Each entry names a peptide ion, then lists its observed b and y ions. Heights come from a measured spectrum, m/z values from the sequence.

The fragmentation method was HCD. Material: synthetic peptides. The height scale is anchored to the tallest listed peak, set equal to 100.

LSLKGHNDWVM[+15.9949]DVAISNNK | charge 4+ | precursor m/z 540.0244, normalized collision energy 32
131.081 1 y2(2+)
147.113 13 y1
201.123 12 b2
261.156 14 y2
288.161 7 y5(2+)
375.199 16 y3
433.217 21 b11(3+)
433.230 21 b8(2+)
462.231 77 y4
471.559 5 b12(3+)
526.270 37 b9(2+)
575.315 51 y5
575.804 61 b10(2+)
646.352 100 y6
649.322 19 b11(2+)
706.835 72 b12(2+)
756.369 6 b13(2+)
860.447 4 y8
865.453 10 b8
1051.532 7 b9
1150.600 8 b10

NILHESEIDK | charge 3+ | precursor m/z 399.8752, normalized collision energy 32
147.113 55 y1
188.116 5 y3(2+)
228.134 5 b2
262.140 70 y2
375.224 40 y3
429.204 100 y7(2+)
485.746 53 y8(2+)
504.266 11 y4
591.298 23 y5
720.341 54 y6
857.400 16 y7

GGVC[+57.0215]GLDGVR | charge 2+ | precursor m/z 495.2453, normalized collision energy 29
115.050 1 b2
175.119 12 y1
214.119 19 b3
274.187 3 y2
331.209 35 y3
374.149 6 b4
388.690 45 y7(2+)
431.171 1 b5
438.224 7 y8(2+)
446.236 24 y4
544.255 1 b6
559.320 16 y5
616.341 99 y6
776.372 100 y7
875.440 1 y8

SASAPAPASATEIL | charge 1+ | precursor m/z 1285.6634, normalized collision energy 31
246.108 9 b3
317.146 16 b4
414.198 14 b5
485.235 24 b6
653.325 23 b8
801.435 100 y8
811.394 19 b10
912.442 9 b11
969.525 52 y10
1154.569 11 b13

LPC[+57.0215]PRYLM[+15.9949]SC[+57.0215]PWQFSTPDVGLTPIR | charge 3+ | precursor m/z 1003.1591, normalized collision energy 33
175.119 18 y1
211.144 12 b2
371.175 13 b3
385.256 19 y3
484.282 11 y9(2+)
486.303 9 y4
656.409 27 y6
755.477 75 y7
787.392 9 b6
870.504 14 y8
967.557 100 y9
1068.605 28 y10
1155.637 50 y11
1294.574 27 b10
1302.705 59 y12
1430.764 16 y13

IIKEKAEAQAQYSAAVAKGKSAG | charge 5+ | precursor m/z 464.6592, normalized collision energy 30
147.076 6 y2
183.111 1 y6(3+)
227.175 28 b2
234.108 5 y3
274.164 2 y6(2+)
309.682 7 y7(2+)
316.182 1 y11(3+)
337.866 4 b9(3+)
355.270 1 b3
359.216 17 y8(2+)
362.203 5 y4
370.536 3 y12(3+)
394.735 43 y9(2+)
406.747 2 b7(2+)
413.223 3 y13(3+)
419.225 25 y5
430.253 47 y10(2+)
442.266 11 b8(2+)
458.586 2 b12(3+)
473.769 100 y11(2+)
484.313 7 b4
506.295 27 b9(2+)
511.275 4 b14(3+)
541.814 24 b10(2+)
547.320 28 y6
555.301 65 y12(2+)
605.843 7 b11(2+)
618.357 60 y7
654.849 2 y14(2+)
683.445 2 b6
717.425 25 y8
788.462 19 y9
812.488 3 b7
859.500 8 y10
883.525 5 b8
946.532 5 y11
1011.583 2 b9
1082.620 1 b10

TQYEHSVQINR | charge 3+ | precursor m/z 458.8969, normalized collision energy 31
175.119 37 y1
230.114 41 b2
289.162 20 y2
330.143 3 b5(2+)
393.177 2 b3
402.246 39 y3
427.236 100 y7(2+)
491.757 15 y8(2+)
522.219 2 b4
530.305 74 y4
573.289 66 y9(2+)
629.373 21 y5
637.318 4 y10(2+)
716.405 90 y6
746.310 5 b6
853.464 28 y7
982.506 8 y8

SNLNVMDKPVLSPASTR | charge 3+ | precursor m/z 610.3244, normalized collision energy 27
175.119 8 y1
202.082 92 b2
266.148 41 y5(2+)
309.664 19 y6(2+)
315.166 24 b3
363.199 9 y3
366.206 2 y7(2+)
429.209 17 b4
434.236 12 y4
464.267 16 y9(2+)
528.278 21 b5
531.289 98 y5
585.828 16 y11(2+)
606.326 3 b11(2+)
618.321 74 y6
651.348 78 y12(2+)
700.882 43 y13(2+)
731.405 38 y7
757.903 100 y14(2+)
814.445 57 y15(2+)
830.473 9 y8
871.467 4 y16(2+)
902.440 6 b8
927.526 62 y9
1098.561 8 b10
1170.648 6 y11
1211.645 3 b11
1301.688 3 y12

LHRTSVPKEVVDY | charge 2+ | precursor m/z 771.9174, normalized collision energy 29
182.081 5 y1
251.150 9 b2
297.108 12 y2
347.703 2 b6(2+)
396.177 4 y3
396.230 4 b7(2+)
407.251 6 b3
460.277 11 b8(2+)
495.245 2 y4
508.299 2 b4
524.799 59 b9(2+)
574.333 75 b10(2+)
595.331 7 b5
623.867 41 b11(2+)
646.846 1 y11(2+)
681.380 45 b12(2+)
694.399 100 b6
715.375 2 y12(2+)
752.383 1 y6
791.452 3 b7
849.435 14 y7
919.547 13 b8
948.504 1 y8
1048.590 12 b9
1136.583 1 y10
1147.658 6 b10
1246.727 1 b11
1292.684 2 y11

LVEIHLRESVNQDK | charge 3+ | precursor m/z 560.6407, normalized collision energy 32
147.113 19 y1
213.160 19 b2
262.140 9 y2
342.202 9 b3
488.246 2 y8(2+)
504.241 7 y4
544.788 11 y9(2+)
613.318 37 y10(2+)
669.860 28 y11(2+)
734.381 100 y12(2+)
783.915 37 y13(2+)
1088.569 6 y9